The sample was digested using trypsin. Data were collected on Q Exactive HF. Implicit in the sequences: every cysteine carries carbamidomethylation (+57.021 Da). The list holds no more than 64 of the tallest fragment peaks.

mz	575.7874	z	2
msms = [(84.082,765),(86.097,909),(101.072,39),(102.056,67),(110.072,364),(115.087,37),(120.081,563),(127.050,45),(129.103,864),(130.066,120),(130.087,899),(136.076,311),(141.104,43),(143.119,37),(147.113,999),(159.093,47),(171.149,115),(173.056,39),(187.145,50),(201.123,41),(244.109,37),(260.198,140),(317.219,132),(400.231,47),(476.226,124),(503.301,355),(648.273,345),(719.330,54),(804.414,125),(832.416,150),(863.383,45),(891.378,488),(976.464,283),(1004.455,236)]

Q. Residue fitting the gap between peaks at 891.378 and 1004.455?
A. The gap is 113.077, which matches leucine or isoleucine (L/I), residue mass 113.084.

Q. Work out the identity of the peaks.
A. imm(K-NH3) at 84.082, imm(L/I) at 86.097, imm(F) at 120.081, y1-H2O at 129.103, y1-NH3 at 130.087, y1 at 147.113, imm(W) at 159.093, b2 at 173.056, int WG at 244.109, y2 at 260.198, y3 at 317.219, int DFGR at 476.226, y4 at 503.301, b6 at 648.273, a8 at 863.383, b8 at 891.378, a9 at 976.464, b9 at 1004.455

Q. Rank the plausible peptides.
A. GDFGRDWGLK, fairly confident, 95%

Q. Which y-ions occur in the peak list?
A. y1, y2, y3 and y4.

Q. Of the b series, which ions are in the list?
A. b2, b6, b8 and b9.